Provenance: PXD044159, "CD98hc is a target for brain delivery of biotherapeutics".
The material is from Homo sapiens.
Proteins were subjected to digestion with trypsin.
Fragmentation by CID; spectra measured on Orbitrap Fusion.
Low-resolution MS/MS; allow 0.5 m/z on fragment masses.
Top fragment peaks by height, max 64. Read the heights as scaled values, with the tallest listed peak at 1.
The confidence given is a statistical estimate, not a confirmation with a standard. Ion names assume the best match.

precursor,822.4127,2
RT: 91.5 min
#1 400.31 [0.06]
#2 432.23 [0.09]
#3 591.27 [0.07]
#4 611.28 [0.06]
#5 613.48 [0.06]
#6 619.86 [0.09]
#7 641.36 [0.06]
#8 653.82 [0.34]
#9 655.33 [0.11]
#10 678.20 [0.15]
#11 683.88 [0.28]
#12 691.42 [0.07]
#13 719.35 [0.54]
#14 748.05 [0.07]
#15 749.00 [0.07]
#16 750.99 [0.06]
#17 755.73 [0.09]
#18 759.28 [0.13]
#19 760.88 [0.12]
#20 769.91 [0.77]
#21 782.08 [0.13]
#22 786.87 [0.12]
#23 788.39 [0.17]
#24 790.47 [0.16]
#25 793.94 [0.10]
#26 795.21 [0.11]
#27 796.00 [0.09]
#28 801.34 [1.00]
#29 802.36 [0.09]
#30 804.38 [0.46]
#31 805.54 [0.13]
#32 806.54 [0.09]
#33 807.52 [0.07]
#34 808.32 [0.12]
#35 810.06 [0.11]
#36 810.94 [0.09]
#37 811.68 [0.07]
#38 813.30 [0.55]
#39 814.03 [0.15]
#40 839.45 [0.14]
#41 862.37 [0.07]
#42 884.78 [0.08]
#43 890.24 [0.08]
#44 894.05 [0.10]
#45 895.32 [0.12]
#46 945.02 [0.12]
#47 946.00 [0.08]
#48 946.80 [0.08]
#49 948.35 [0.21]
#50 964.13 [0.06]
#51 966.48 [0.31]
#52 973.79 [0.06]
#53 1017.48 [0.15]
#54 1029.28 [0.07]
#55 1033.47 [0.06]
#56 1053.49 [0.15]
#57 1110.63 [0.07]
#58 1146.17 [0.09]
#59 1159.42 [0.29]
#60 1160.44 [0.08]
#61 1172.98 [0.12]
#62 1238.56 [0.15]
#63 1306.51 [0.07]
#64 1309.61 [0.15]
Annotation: 591.27 = y_8+, 611.28 = b_3+, 678.20 = y_9+, 813.30 = precursor-H2O++, 862.37 = y_11+, 895.32 = b_6+, 948.35 = b_7-H2O+, 966.48 = b_7+, 1033.47 = y_13+, 1053.49 = b_8+, 1110.63 = b_9+, 1238.56 = b_11+, 1309.61 = b_12+
Call: (+229.16)-YFAGNLASGGAAGATS 99%
Modifications: a TMT 6/10/11-plex tag on the N-terminus; Formula: C69[13C]4H111N18[15N]O24; Error: -2.8 ppm; Explained intensity: 21%; Bond coverage: 8 of 15; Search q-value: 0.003; Cleavage: one end was not made by the enzyme